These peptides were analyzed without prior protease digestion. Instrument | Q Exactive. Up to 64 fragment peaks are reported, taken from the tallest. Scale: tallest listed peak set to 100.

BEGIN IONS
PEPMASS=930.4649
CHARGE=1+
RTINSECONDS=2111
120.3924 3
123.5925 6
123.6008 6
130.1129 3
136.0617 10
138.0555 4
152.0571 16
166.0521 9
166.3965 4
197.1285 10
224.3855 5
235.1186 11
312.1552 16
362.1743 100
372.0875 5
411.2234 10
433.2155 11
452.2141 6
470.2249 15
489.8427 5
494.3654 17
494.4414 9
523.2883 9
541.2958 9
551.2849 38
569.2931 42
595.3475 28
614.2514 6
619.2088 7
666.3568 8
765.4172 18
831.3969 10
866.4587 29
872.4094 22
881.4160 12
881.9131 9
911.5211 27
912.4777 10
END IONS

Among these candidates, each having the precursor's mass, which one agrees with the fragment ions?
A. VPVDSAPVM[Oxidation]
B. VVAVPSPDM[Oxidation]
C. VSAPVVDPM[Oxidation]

A

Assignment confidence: near certain, 99%
Peak identities: 166.0521 (y1); 362.1743 (y3); 433.2155 (y4); 831.3969 (y8); 197.1285 (b2); 411.2234 (b4); 569.2931 (b6); 666.3568 (b7); 765.4172 (b8); 551.2849 (b6-H2O); 541.2958 (a6); 866.4587 (precursor-CH4SO); 312.1552 (int PVD); 470.2249 (int PVDSA)